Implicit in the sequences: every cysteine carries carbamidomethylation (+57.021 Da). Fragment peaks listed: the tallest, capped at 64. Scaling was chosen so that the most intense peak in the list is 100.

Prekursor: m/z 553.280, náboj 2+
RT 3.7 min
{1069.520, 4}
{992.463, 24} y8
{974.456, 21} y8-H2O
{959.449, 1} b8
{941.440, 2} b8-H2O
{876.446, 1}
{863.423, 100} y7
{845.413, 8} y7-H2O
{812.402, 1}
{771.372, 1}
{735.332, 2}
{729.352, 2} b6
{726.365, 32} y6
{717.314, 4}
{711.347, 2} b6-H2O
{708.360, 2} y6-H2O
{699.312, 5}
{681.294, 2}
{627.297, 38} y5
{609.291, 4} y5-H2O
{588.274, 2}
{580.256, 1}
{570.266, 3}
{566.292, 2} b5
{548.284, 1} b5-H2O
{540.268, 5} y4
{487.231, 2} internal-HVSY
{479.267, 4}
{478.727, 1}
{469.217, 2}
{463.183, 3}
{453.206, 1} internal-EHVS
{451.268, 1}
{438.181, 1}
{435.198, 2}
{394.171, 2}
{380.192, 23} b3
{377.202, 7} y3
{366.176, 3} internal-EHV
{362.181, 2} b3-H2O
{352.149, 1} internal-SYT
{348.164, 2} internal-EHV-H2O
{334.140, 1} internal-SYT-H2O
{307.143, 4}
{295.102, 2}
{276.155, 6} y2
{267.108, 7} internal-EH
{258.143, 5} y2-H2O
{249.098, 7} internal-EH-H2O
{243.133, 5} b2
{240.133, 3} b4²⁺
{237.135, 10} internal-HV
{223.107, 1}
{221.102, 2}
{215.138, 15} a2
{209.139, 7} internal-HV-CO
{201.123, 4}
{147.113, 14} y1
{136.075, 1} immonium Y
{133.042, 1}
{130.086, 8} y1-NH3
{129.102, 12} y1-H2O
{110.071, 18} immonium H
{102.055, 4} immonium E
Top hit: IEHVSYTEK
Est. probability: 99%
PTMs: none; Molecular formula: C49H76N12O17; Theoretical neutral mass: 1104.5451 Da; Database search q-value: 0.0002; Precursor neutral mass: 1104.545 Da; Order not fixed by the main ion series: none

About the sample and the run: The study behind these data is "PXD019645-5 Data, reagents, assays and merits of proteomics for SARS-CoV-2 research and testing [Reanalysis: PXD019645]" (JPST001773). Protein digestion was performed with trypsin. The spectra were recorded on Orbitrap Fusion Lumos.